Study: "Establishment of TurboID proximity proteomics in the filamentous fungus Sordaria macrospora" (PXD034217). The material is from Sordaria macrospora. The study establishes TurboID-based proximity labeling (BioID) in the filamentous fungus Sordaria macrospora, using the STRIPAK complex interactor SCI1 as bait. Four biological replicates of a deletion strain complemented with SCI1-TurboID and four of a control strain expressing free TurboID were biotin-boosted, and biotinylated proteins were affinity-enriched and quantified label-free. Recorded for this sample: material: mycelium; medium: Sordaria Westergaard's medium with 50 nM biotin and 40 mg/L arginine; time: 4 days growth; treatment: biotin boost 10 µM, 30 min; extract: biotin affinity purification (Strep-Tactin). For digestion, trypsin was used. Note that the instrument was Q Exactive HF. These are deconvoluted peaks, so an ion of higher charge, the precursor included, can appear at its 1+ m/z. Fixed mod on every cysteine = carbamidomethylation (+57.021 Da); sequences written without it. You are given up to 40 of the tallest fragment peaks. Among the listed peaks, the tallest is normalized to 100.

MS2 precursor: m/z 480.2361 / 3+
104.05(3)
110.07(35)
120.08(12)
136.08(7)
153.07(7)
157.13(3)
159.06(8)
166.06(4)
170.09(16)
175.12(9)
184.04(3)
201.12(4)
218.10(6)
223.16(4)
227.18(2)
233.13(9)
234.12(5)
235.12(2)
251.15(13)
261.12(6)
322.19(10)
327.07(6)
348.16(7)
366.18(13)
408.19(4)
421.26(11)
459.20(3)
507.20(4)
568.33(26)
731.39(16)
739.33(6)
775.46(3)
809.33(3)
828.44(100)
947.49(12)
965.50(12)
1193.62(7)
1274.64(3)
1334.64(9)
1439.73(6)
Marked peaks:
| m/z | ion |
|---|---|
| 104.05 | immonium M |
| 110.07 | immonium H |
| 120.08 | immonium F |
| 136.08 | immonium Y |
| 175.12 | y1 |
| 218.10 | a2 |
| 223.16 | int(LH-CO) |
| 233.13 | int(PY-CO) |
| 235.12 | int(HP) |
| 251.15 | int(LH) |
| 261.12 | int(PY) |
| 322.19 | y2 |
| 366.18 | int(DLH) |
| 408.19 | int(PYF) |
| 421.26 | y3 |
| 568.33 | y4 |
| 731.39 | y5 |
| 828.44 | y6 |
| 965.50 | y7 |
| 1193.62 | y9 |
Peptide: NMDLHPYFVFR (99%)
Mods: none; Molecular formula: C68H95N17O16S; Calculated mass: 1437.6863 Da; Precursor mass error: +0.1 ppm; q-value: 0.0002; Protein's organism: Sordaria macrospora; Precursor neutral mass: 1437.686 Da; Order not shown by the fragments: N1-M2, D3-L4